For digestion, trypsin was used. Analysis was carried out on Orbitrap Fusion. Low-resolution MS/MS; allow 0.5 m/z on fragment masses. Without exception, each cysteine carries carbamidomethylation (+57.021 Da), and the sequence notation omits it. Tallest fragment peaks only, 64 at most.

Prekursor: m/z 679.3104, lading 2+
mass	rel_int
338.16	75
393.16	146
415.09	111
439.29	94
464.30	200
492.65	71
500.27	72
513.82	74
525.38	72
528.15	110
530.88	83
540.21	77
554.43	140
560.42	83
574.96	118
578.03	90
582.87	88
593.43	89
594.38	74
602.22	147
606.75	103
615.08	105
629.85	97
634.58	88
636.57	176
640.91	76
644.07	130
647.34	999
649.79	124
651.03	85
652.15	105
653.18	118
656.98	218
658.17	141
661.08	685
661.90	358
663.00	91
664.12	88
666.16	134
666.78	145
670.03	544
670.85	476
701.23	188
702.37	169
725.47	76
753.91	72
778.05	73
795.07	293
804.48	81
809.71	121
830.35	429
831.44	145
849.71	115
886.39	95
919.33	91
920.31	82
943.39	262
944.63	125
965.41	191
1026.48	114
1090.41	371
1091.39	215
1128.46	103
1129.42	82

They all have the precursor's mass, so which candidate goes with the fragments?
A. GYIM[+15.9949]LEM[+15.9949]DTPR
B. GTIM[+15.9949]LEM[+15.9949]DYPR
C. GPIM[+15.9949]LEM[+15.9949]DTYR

Answer C: GPIM[+15.9949]LEM[+15.9949]DTYR.

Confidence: 99%
Fragment ions: 338.16 -> y2 +YR, 439.29 -> y3 +T, 701.23 -> y5 +M[+15.9949]D, 830.35 -> y6 +E, 943.39 -> y7 +L, 1090.41 -> y8 +M[+15.9949], 602.22 -> y9++ +I, 415.09 -> b4, 804.48 -> b7 +LEM[+15.9949], 919.33 -> b8 +D, 500.27 -> a5, 670.03 -> precursor-H2O++, 831.44 -> y6 13C, 1091.39 -> y8 13C